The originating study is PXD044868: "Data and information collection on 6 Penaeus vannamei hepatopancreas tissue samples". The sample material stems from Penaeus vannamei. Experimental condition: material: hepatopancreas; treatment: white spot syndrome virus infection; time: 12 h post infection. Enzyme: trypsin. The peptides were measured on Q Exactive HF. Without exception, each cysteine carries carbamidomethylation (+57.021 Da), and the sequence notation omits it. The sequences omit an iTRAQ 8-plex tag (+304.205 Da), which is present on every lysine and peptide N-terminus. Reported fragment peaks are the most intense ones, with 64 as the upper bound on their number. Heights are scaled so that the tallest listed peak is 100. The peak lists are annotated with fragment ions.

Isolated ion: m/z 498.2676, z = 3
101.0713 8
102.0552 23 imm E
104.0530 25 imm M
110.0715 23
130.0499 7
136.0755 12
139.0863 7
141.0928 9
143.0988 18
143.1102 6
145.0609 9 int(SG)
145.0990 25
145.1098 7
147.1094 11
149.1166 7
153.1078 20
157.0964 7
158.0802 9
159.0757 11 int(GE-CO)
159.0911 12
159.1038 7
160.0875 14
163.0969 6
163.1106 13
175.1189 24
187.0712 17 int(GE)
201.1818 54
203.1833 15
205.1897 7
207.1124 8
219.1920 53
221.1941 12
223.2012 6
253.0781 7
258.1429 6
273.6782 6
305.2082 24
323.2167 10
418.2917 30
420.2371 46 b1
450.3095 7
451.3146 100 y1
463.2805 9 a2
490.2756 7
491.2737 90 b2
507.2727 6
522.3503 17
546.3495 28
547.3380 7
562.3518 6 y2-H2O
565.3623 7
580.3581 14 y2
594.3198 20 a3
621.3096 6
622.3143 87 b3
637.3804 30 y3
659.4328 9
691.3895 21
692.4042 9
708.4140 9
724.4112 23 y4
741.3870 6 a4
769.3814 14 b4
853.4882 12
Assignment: DAMFSGEK
Reliability: 0.99
Alternative assignments: none
Modified residues: only the fixed ones; Molecular formula: C51[13C]14H105N15[15N]2O20S; Calculated mass: 1491.7853 Da; Cleavages seen: 7 of 7; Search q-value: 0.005; Observed mass: 1491.781 Da; Stretches of unproven order: none